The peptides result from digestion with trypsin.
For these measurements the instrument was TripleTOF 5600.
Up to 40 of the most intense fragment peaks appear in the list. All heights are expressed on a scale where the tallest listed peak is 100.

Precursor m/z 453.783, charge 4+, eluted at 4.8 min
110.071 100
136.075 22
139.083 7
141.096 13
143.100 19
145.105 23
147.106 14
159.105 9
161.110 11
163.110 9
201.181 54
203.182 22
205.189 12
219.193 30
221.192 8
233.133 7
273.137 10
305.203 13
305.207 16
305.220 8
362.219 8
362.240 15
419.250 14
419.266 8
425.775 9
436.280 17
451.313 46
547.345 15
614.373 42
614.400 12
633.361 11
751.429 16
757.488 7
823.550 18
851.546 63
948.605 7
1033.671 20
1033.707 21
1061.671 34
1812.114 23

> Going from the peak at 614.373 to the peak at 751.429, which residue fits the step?
Here the gap is 137.056, a match for histidine (H) with its residue mass of 137.059.

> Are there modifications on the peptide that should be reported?
Yes, record an iTRAQ 8-plex tag on the N-terminus, an iTRAQ 8-plex tag on K3 and an iTRAQ 8-plex tag on K8.

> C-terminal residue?
K, that is, lysine.

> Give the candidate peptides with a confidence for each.
[iTRAQ8plex]-GGK[iTRAQ8plex]PLHYK[iTRAQ8plex]
Confidence: 0.99

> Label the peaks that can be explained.
451.313 = y(1), 614.373 = y(2), 751.429 = y(3), 419.250 = b(2), 851.546 = b(3), 948.605 = b(4), 1061.671 = b(5), 823.550 = a(3), 1812.114 = prec, 110.071 = immonium H, 136.075 = immonium Y, 305.207 = intact tag

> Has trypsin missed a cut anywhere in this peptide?
The peptide contains none.

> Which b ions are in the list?
b2, b3, b4 and b5.